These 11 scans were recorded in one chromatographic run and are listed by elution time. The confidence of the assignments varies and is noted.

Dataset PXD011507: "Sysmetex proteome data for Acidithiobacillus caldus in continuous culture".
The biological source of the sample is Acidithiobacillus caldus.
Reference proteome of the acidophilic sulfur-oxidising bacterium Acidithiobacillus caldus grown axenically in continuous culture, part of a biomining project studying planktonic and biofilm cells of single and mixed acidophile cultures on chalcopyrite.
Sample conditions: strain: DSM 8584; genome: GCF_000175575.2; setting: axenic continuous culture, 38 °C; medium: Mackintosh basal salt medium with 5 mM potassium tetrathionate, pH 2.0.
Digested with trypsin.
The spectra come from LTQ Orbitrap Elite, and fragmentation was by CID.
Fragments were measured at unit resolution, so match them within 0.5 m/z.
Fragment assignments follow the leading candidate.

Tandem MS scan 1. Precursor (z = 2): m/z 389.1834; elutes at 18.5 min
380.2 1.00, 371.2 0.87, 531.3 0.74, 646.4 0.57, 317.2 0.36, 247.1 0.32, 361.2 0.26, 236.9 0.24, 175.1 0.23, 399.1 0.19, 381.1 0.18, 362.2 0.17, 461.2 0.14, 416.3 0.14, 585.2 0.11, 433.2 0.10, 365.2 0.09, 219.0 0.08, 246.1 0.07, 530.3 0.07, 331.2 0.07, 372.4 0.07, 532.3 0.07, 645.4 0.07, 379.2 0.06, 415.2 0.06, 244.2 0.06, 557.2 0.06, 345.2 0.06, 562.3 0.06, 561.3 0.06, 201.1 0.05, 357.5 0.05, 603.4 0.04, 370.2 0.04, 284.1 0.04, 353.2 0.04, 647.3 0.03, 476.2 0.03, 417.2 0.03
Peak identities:
175.1 → y1
246.1 → y2
317.2 → y3
416.3 → y4
531.3 → y5
646.4 → y6
247.1 → b2
362.2 → b3
461.2 → b4
532.3 → b5
603.4 → b6
585.2 → b6-H2O
219.0 → a2
433.2 → a4
380.2 → prec-H2O²⁺
417.2 → y4 M+1
647.3 → y6 M+1
Putative peptide: MDDVAAR
Certainty: 0.99
Alternatives: n/a

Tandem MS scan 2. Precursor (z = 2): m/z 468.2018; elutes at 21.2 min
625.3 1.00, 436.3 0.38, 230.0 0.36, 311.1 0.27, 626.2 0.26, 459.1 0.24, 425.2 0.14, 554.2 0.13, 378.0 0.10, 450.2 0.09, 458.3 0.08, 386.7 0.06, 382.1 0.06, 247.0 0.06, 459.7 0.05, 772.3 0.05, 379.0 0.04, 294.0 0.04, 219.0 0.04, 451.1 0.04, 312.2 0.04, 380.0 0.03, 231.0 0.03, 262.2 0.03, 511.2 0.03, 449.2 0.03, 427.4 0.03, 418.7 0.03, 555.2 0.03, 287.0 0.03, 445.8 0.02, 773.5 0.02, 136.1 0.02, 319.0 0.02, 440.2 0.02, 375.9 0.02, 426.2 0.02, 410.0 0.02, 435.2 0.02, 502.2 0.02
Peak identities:
262.2 → y2
425.2 → y3
554.2 → y4
625.3 → y5
772.3 → y6
386.7 → y6²⁺
311.1 → b2
382.1 → b3
511.2 → b4
459.1 → prec-H2O²⁺
426.2 → y3 M+1
555.2 → y4 M+1
626.2 → y5 M+1
773.5 → y6 M+1
Putative peptide: YM(ox)AEYSR
Certainty: 0.99
Alternatives: n/a

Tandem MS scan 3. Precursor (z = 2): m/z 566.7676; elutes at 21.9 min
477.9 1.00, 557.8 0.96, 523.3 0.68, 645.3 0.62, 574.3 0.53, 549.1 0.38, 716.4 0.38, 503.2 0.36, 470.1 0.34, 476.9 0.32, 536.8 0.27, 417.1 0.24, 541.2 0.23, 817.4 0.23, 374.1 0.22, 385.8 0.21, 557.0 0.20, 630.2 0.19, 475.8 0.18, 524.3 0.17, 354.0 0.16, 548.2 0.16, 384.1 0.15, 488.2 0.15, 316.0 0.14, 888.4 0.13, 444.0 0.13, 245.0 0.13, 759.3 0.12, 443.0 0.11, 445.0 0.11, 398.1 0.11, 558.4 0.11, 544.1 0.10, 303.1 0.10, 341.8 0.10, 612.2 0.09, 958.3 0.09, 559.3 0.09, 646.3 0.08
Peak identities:
303.1 → y2
374.1 → y3
503.2 → y4
574.3 → y5
645.3 → y6
716.4 → y7
817.4 → y8
888.4 → y9
245.0 → b2
316.0 → b3
417.1 → b4
488.2 → b5
630.2 → b7
759.3 → b8
958.3 → b10
470.1 → b5-H2O
541.2 → b6-H2O
612.2 → b7-H2O
557.8 → prec-H2O²⁺
646.3 → y6 M+1
Putative peptide: DEATAAAEAQR
Certainty: 0.99
Alternatives: n/a

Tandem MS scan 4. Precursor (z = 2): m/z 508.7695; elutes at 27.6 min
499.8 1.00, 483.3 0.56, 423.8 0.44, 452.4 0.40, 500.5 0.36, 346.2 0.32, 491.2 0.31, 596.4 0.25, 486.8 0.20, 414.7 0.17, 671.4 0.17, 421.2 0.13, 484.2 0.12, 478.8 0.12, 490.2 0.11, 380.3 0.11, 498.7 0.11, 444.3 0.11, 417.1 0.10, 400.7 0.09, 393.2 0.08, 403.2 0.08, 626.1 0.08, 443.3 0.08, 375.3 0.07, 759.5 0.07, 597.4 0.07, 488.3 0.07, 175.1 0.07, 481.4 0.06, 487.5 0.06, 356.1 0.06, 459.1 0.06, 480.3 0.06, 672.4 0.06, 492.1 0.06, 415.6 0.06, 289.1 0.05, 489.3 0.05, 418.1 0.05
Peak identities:
175.1 → y1
289.1 → y2
346.2 → y3
483.3 → y4
596.4 → y5
759.5 → y6
380.3 → y6²⁺
423.8 → y7²⁺
452.4 → y8²⁺
421.2 → b4
671.4 → b6
414.7 → y7-H2O²⁺
443.3 → y8-H2O²⁺
403.2 → b4-H2O
393.2 → a4
499.8 → prec-H2O²⁺
484.2 → y4 M+1
597.4 → y5 M+1
672.4 → b6 M+1
Putative peptide: LGSYLHGNR
Certainty: 0.99
Alternatives: n/a

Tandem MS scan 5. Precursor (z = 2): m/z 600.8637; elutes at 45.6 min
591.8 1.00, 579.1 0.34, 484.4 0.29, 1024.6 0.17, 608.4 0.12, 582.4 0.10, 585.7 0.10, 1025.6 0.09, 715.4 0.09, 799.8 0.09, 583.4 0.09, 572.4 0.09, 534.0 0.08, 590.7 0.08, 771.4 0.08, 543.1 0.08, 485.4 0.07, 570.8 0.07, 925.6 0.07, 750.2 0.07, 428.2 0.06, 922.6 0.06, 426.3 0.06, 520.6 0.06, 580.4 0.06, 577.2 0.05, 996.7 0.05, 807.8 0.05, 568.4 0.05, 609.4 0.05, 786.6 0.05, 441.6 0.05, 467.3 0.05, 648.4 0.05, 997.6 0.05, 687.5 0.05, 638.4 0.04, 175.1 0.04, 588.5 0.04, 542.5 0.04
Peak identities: -
Putative peptide: none found

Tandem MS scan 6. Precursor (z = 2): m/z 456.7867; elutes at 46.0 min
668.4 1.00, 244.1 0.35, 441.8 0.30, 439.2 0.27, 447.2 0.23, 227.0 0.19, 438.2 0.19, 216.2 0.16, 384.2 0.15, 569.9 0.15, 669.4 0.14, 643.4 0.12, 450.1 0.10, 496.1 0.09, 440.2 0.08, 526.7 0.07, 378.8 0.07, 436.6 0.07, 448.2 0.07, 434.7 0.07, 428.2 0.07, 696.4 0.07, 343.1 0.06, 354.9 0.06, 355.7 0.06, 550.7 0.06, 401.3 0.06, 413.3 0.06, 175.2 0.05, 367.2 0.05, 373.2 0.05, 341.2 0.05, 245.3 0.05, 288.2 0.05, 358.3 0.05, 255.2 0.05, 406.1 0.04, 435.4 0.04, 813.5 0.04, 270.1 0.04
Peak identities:
175.2 → y1
288.2 → y2
401.3 → y3
643.4 → y5
378.8 → y6²⁺
813.5 → y7
384.2 → b4
367.2 → b4-NH3
Putative peptide: VGINQLLR
Certainty: 0.90
Alternatives: n/a

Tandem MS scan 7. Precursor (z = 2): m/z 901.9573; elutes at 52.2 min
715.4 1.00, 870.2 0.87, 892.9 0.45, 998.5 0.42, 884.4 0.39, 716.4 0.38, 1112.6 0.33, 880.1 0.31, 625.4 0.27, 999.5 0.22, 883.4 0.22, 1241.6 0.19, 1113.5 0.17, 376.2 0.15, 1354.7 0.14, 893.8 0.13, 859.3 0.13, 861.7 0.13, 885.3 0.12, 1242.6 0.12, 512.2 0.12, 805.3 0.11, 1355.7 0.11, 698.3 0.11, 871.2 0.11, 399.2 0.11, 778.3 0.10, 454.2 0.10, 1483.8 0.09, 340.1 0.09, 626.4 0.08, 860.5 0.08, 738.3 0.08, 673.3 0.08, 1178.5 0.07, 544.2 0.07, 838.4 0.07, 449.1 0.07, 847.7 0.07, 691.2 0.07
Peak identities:
399.2 → y3
512.2 → y4
625.4 → y5
738.3 → y6
998.5 → y8
1112.6 → y9
1241.6 → y10
1354.7 → y11
1483.8 → y12
449.1 → b4
691.2 → b6
805.3 → b7
1178.5 → b10
883.4 → y7-H2O
544.2 → b5-H2O
673.3 → b6-H2O
884.4 → b8-H2O or y7-NH3
892.9 → prec-H2O²⁺
626.4 → y5 M+1
999.5 → y8 M+1
1113.5 → y9 M+1
1242.6 → y10 M+1
1355.7 → y11 M+1
Putative peptide: M(ox)TAELENPYILLHDK
Certainty: 0.99
Alternatives: n/a

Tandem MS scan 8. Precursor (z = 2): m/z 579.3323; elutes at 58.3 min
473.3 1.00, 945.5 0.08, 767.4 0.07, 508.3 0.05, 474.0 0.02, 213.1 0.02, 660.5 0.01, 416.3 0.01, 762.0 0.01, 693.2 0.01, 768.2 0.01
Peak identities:
416.3 → y4
945.5 → y9
473.3 → y9²⁺
213.1 → b2
Putative peptide: IVPGMLMGAIR
Certainty: 0.90
Alternatives: n/a

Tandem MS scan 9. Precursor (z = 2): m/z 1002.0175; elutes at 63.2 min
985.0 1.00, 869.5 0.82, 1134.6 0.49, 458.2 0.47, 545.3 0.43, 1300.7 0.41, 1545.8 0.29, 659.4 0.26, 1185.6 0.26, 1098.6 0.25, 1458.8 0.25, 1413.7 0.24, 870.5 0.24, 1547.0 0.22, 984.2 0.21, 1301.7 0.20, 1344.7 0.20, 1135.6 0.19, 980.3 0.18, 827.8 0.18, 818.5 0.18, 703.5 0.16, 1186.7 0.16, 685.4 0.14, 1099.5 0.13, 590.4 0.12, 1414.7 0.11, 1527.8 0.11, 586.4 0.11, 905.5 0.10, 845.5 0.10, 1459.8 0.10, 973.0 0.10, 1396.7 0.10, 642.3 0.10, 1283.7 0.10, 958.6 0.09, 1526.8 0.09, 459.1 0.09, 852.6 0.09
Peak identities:
458.2 → y4
545.3 → y5
659.4 → y6
869.5 → y8
1098.6 → y10
1185.6 → y11
1300.7 → y12
1413.7 → y13
1526.8 → y14
845.5 → y15²⁺
590.4 → b5
703.5 → b6
818.5 → b7
905.5 → b8
1134.6 → b10
1344.7 → b12
1458.8 → b13
1545.8 → b14
642.3 → y6-NH3
852.6 → y8-NH3
1283.7 → y12-NH3
1396.7 → y13-NH3
685.4 → b6-H2O
1527.8 → b14-H2O
459.1 → y4 M+1
870.5 → y8 M+1
1099.5 → y10 M+1
1135.6 → b10 M+1
1186.7 → y11 M+1
1301.7 → y12 M+1
1414.7 → y13 M+1
1459.8 → b13 M+1
1547.0 → b14 M+1
Putative peptide: VTLYLLDSNDPLNSPADR
Certainty: 0.90
Alternatives: n/a

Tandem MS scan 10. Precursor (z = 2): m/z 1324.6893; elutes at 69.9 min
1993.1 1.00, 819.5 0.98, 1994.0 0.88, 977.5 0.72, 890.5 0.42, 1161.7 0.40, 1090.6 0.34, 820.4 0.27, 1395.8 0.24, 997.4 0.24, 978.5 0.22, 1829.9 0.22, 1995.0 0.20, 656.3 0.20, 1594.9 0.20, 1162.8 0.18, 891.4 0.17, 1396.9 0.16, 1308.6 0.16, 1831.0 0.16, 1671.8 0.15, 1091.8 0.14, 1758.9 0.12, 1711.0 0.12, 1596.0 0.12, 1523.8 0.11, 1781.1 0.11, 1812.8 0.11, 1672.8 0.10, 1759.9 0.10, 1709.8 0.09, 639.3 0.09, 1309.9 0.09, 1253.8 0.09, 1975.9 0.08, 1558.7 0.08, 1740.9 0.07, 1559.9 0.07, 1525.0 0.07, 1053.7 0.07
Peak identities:
819.5 → y7
890.5 → y8
977.5 → y9
1090.6 → y10
1161.7 → y11
1308.6 → y12
1395.8 → y13
1523.8 → y14
1594.9 → y15
1709.8 → y16
1993.1 → y19
1053.7 → y20²⁺
656.3 → b6
1558.7 → b15
1671.8 → b16
1758.9 → b17
1829.9 → b18
1975.9 → y19-NH3
639.3 → b6-NH3
1740.9 → b17-H2O
1812.8 → b18-NH3
820.4 → y7 M+1
891.4 → y8 M+1
978.5 → y9 M+1
1091.8 → y10 M+1
1162.8 → y11 M+1
1396.9 → y13 M+1
1559.9 → b15 M+1
1596.0 → y15 M+1
1672.8 → b16 M+1
1711.0 → y16 M+1
1759.9 → b17 M+1
1831.0 → b18 M+1
1994.0 → y19 M+1
Putative peptide: LVDTNIPDADAQSFALSAPYLVTAR
Certainty: 0.99
Alternatives: n/a

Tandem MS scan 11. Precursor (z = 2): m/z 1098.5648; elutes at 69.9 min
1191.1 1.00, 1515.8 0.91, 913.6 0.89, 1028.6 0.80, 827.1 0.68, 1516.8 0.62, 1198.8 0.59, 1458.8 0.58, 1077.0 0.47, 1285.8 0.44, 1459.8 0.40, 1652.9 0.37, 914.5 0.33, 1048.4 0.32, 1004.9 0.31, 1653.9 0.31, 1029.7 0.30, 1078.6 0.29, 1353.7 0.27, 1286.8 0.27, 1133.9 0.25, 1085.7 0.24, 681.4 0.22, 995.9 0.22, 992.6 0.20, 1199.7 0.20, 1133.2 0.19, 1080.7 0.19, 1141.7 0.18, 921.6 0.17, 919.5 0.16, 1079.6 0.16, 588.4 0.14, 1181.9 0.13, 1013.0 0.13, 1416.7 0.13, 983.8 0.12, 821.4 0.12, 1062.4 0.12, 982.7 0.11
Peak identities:
1085.7 → y9
1458.8 → y12
1515.8 → y13
1652.9 → y14
827.1 → y14²⁺
992.6 → y17²⁺
982.7 → b9
983.8 → y17-H2O²⁺
681.4 → b6 or y11²⁺
1459.8 → y12 M+1
1516.8 → y13 M+1
1653.9 → y14 M+1
Putative peptide: LVFAIHGPFEYSAYQLGQR
Certainty: 0.90
Alternatives: n/a